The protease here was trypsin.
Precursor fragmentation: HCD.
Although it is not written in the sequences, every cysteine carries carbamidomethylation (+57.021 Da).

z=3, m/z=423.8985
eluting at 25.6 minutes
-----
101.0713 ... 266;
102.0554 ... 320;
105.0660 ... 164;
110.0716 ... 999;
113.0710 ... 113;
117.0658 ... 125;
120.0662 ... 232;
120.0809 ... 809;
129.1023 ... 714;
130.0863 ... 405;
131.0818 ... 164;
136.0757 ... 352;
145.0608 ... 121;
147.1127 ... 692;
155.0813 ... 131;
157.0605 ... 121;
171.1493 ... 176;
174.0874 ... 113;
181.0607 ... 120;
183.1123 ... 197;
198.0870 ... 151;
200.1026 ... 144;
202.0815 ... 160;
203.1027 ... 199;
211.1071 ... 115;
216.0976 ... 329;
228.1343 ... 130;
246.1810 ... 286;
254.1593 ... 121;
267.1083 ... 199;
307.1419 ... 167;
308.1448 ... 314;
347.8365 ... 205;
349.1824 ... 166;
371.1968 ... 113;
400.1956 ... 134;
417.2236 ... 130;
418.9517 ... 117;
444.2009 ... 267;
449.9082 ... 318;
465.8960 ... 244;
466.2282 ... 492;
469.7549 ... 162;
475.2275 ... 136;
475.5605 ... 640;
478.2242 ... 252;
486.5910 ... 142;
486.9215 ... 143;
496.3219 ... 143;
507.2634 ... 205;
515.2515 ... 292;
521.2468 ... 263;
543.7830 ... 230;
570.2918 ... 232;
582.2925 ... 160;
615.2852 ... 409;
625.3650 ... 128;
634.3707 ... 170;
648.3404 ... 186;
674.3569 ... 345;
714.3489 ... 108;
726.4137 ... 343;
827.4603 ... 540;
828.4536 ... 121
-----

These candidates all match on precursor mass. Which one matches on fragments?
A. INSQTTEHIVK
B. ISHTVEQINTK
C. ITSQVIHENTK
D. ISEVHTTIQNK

Candidate A. Matching b and y ions: 7 for A, 1 for B, 2 for C and 2 for D.

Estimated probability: 99%
Interpreted peaks: y1 147.11 | y2 246.18 | y4 496.32 | y5 625.37 | y6 726.41 | y7 827.46 | b2 228.13 | y1-H2O 129.10 | y1-NH3 130.09 | y8-NH3(2+) 469.75 | y10-NH3(2+) 570.29 | b2-NH3 211.11 | Imm-Q 101.07 | Imm-E 102.06 | Imm-H 110.07